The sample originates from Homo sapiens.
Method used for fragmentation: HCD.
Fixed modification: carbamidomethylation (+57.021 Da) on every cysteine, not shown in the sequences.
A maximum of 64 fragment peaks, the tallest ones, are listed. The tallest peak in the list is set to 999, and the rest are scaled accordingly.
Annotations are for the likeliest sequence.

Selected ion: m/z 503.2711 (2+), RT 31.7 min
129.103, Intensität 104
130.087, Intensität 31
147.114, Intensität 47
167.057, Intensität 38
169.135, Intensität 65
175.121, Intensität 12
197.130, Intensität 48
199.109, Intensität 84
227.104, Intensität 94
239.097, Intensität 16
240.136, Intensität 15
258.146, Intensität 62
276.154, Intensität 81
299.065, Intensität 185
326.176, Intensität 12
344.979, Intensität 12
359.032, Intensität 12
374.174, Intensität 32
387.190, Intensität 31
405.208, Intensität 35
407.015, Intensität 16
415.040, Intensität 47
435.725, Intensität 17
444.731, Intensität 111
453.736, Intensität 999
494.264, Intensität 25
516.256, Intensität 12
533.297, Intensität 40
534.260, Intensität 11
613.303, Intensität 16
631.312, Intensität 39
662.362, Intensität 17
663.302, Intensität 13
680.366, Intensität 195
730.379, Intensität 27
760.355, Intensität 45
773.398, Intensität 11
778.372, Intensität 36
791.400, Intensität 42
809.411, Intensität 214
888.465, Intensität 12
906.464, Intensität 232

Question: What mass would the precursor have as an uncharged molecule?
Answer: Subtract 1.00728 from the m/z and multiply the result by 2: 1004.528 Da.

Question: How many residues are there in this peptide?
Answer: Residues: 8.

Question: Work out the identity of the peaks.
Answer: 453.736 (y7^2+); 906.464 (y7); 809.411 (y6); 680.366 (y5); 444.731 (y7-H2O^2+); 129.103 (y1-H2O); 227.104 (int PE); 199.109 (int PE-CO); 276.154 (y2); 169.135 (a2); 258.146 (y2-H2O); 197.130 (b2); 147.114 (y1); 760.355 (int PEFKEE); 791.400 (y6-H2O); 533.297 (y4); 631.312 (int PEFKE); 405.208 (y6^2+); 374.174 (int PEF); 130.087 (y1-NH3); 387.190 (y3-H2O); 730.379 (b6); 494.264 (precursor-H2O^2+); 662.362 (y5-H2O); 326.176 (b3); 534.260 (int EFKE)

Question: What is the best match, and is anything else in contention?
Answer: VPEFKEEK
Est. probability: 99%